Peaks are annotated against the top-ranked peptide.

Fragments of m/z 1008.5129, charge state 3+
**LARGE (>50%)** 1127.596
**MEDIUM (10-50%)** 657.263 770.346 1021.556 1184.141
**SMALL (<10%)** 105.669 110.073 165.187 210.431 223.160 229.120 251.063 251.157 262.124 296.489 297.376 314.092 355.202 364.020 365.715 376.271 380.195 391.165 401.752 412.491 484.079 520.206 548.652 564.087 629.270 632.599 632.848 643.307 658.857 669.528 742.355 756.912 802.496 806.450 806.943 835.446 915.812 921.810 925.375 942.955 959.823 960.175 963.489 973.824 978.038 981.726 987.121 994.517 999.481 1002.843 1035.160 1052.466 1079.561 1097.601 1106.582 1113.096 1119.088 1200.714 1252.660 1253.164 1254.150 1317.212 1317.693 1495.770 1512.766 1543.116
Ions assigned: H immonium 110.073, int(PVAS) 355.202, int(EHI) 380.195, b3 391.165, y7++ 401.752, b4 520.206, a5 629.270, int(PDSPFV) 643.307, b5 657.263, y13++ 658.857, a6 742.355, y15++ 756.912, b6 770.346, y7 802.496, y16++ 806.450, y19++ 978.038, parent-NH3+++ 1002.843, y20++ 1021.556, y22-NH3++ 1119.088, y22++ 1127.596, y23++ 1184.141, y24++ 1252.660, y24++ 13C 1253.164, y25++ 1317.212, y15-NH3 1495.770
First choice: FNEEHIPDSPFVVPVASPSGDARRLTVS
Posterior probability: 90%
PTMs: none; Molecular formula: C134H207N37O43; Calculated monoisotopic mass: 3022.5148 Da; Error: +0.7 ppm; From protein: Filamin-A (FLNA, P21333); Protein positions: 2311-2338; Order not shown by the fragments: F1-E3, P7-D8, P10-V12, P14-V15, A16-D21, A22-S28

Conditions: Sampled organism(s): Homo sapiens. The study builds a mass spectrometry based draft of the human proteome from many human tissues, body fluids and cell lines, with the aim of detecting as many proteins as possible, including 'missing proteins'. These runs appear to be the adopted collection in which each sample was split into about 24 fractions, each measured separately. Fragmentation was done with HCD.